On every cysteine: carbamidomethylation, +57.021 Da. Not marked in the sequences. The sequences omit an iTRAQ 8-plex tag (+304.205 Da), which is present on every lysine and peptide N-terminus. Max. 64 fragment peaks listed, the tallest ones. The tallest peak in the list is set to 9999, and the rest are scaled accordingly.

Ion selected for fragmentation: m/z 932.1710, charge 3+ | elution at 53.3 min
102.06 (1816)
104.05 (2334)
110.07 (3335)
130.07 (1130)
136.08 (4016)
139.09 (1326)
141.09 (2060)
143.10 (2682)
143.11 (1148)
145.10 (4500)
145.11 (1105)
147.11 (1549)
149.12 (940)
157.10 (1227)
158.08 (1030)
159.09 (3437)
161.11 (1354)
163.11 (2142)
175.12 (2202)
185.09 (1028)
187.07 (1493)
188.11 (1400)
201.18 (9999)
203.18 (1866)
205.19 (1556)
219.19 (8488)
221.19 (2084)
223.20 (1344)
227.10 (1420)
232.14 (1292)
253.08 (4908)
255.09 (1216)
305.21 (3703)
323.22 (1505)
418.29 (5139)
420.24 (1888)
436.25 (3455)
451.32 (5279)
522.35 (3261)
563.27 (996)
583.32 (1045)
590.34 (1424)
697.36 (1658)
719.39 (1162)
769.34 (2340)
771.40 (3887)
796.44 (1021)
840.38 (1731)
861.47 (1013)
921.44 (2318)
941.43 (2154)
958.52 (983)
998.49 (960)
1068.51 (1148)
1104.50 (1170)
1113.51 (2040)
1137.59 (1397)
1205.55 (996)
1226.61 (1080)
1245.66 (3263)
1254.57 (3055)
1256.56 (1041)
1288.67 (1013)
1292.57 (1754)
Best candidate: MFNVSDDIKQEIEDAK
ID confidence: very high
Modifications: only the fixed ones; Precursor error: -2.7 ppm; Matched intensity: 17%; Bonds covered: 9 of 15; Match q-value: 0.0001; Protein: Putative carnitine O-acetyltransferase-like (C7M84_015265, A0A423SR24); Position in protein: 399-414; Precursor neutral mass: 2793.491 Da
Fragment annotation: 451.32 y1, 436.25 b1, 522.35 y2, 104.05 M immonium, 1113.51 b7, 102.06 E immonium, 697.36 b3, 1226.61 b8, 583.32 b2, 796.44 b4, 998.49 b6

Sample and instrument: The sample derives from Penaeus vannamei. Sample details: material: hepatopancreas; treatment: white spot syndrome virus infection; time: 12 h post infection. The digestion used trypsin. The mass spectrometer was Q Exactive HF.